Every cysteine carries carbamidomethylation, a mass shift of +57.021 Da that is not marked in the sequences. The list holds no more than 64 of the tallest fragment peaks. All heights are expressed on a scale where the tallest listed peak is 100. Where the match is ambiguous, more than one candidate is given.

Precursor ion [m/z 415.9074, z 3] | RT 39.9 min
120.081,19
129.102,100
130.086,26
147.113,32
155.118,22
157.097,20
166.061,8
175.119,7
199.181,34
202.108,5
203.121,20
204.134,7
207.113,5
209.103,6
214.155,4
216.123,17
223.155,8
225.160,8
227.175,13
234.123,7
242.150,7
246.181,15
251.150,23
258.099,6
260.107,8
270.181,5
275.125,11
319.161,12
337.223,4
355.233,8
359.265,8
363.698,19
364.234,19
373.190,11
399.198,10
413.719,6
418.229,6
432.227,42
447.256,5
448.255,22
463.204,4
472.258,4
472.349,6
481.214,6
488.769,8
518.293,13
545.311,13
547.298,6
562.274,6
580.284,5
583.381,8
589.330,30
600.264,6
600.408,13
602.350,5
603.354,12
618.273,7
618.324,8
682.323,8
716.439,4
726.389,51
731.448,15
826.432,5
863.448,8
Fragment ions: 147.113 is y1+, 246.181 is y2+, 447.256 is y4+, 518.293 is y5+, 589.330 is y6+, 726.389 is y7+, 363.698 is y7++, 863.448 is y8+, 432.227 is y8++, 488.769 is y9++, 545.311 is y10++, 157.097 is b1+, 270.181 is b2+, 130.086 is y1-NH3+, 129.102 is a1+, 199.181 is internal-LL-CO, 209.103 is internal-HA, 223.155 is internal-LH-CO, 227.175 is internal-LL, 251.150 is internal-LH, 275.125 is internal-HH, 364.234 is internal-LLH
Likeliest peptide: [Carbamyl]-ILLHHAANSVK 0.99
Modified residues: carbamylation on the N-terminus
Bond coverage: 9 of 10
Protein: Succinate-semialdehyde dehydrogenase, mitochondrial (ALDH5A1, P51649)
Location: 291-301
Taxon: Homo sapiens

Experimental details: The biological material was derived from Homo sapiens. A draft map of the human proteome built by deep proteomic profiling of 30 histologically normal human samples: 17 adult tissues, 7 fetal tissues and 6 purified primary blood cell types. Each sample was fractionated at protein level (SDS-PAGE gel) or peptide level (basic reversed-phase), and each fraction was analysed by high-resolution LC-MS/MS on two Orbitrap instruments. Sample details: clinical group: histologically normal; time: adult; material: CD4+ T cells; extract: basic reversed-phase peptide fractionation; method: basic reversed-phase fractionation, LTQ Orbitrap Elite; fraction: 13. Digestion protease: trypsin. Fragmented by HCD.